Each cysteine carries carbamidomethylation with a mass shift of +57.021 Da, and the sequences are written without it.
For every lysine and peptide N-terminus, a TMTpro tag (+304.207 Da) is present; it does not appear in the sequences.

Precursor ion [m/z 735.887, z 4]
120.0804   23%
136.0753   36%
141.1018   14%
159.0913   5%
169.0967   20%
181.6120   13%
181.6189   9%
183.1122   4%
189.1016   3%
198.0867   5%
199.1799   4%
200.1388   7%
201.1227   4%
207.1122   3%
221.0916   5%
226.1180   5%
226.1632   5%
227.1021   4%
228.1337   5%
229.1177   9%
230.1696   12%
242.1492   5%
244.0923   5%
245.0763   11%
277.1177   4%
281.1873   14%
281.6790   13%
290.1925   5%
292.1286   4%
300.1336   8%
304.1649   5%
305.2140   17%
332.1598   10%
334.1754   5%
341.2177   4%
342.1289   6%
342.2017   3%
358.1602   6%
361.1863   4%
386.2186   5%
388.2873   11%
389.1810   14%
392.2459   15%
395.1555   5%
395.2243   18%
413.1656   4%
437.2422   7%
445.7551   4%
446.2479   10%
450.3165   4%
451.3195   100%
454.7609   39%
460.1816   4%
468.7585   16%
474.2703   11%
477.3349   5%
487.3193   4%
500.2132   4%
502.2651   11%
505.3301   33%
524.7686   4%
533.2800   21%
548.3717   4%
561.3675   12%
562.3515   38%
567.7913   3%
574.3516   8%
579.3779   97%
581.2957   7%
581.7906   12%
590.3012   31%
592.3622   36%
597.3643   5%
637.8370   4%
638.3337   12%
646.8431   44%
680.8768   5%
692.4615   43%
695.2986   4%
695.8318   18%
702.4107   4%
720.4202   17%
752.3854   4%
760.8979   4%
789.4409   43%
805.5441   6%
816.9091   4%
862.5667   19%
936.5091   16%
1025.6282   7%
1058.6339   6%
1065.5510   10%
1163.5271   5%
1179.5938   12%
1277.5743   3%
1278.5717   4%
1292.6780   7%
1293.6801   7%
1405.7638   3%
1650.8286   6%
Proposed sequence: SLSQS(ph)FENLLDEPAYGLIQK (confidence 0.99)
Mods: phosphorylation on S5; Chemical formula: C117[13C]14H209N26[15N]4O43P; Theoretical neutral mass: 2939.5179 Da; Matched intensity: 66%; Bond coverage: 13 of 19; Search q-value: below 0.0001; Neutral mass: 2939.519 Da; Order taken from the database: S5-E7, L9-E12, P13-A14
Fragment matches: 451.3195 y1 | 579.3779 y2 | 692.4615 y3 | 789.4409 b5-H3PO4 | 562.3515 y2-NH3 | 136.0753 immonium Y | 592.3622 b3 | 505.3301 b2 | 120.0804 immonium F | 169.0967 internal-PA | 862.5667 y5 | 720.4202 b4 | 305.2140 intact tag | 936.5091 b6-H3PO4 | 392.2459 b1 | 141.1018 internal-PA-CO | 389.1810 internal-PAYG | 281.6790 y2-NH3++ | 1179.5938 b8-H3PO4 | 561.3675 y2-H2O | 502.2651 internal-PAYGL | 245.0763 internal-DE | 1065.5510 b7-H3PO4 | 332.1598 internal-PAY | 229.1177 internal-LD | 574.3516 b3-H2O | 200.1388 internal-NL-CO | 1293.6801 b9-H3PO4 M+1 | 1025.6282 y6 | 1292.6780 b9-H3PO4 | 358.1602 internal-LDE | 342.1289 internal-DEP | 805.5441 y4 | 334.1754 internal-YGL | 228.1337 internal-NL | 597.3643 y8++ | 221.0916 internal-YG | 1163.5271 b7 | 244.0923 internal-EN | 290.1925 y2++ | 477.3349 a2 | 242.1492 internal-IQ | 226.1632 y1++ | 487.3193 b2-H2O | 201.1227 internal-LS | 413.1656 internal-DEPA | 341.2177 internal-NLL | 702.4107 b4-H2O | 292.1286 internal-AYG | 1278.5717 b8 M+1 | 227.1021 internal-EP | 183.1122 internal-LS-H2O | 277.1177 internal-FE | 1277.5743 b8 | 342.2017 internal-LLD | 1405.7638 b10-H3PO4

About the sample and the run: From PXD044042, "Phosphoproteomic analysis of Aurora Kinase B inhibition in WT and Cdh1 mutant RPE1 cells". The sample originates from Homo sapiens. The sample: strain: RPE1; material: cells; tmt mix: wild type and Cdh1 mutant, barasertib and untreated. Digestion was done with trypsin. Note that the data were acquired on Orbitrap Eclipse with HCD fragmentation.